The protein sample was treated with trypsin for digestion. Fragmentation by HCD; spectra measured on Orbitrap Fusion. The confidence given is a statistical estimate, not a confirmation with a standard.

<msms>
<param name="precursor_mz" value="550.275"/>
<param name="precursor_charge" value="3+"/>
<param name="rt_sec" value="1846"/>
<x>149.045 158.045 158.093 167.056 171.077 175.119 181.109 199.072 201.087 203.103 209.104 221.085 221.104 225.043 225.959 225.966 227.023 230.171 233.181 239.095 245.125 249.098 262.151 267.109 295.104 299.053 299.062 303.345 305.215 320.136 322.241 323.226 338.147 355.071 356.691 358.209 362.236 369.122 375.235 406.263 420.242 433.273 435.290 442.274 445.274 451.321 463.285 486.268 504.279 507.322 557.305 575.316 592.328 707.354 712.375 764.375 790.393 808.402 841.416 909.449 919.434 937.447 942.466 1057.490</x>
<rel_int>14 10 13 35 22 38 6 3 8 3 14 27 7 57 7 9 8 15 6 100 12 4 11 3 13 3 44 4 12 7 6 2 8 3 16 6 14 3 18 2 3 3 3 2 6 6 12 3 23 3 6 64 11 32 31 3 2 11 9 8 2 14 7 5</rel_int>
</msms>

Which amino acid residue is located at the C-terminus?
That is arginine (R).

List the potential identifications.
(tmtpro)-GTEDTEHAEISR
Confidence in the match: high

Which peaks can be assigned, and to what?
y1-NH3 158.093; y1 175.119; int HA-CO 181.109; int AE 201.087; int HA 209.104; y2-NH3 245.125; int EH-H2O 249.098; y2 262.151; int EH 267.109; tag ion 305.215; int EHA-H2O 320.136; int EHA 338.147; y6^2 356.691; y3-NH3 358.209; b1 362.236; y3 375.235; a2 435.290; b2-H2O 445.274; b2 463.285; y4-H2O 486.268; y4 504.279; y5-H2O 557.305; y5 575.316; b3 592.328; b4 707.354; y6 712.375; b5-H2O 790.393; b5 808.402; y7 841.416; a6 909.449; b6-H2O 919.434; b6 937.447; y8 942.466; y9 1057.490

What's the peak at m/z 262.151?
The ion y2 gives the peak at m/z 262.151; it corresponds to the last 2 residues (SR), charge 1+.

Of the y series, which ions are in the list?
y1, y2, y3, y4, y5, y6, y7, y8 and y9.

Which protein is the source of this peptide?
Rho guanine nucleotide exchange factor 4 (Arhgef4, D3ZKB4), residues 731 to 742.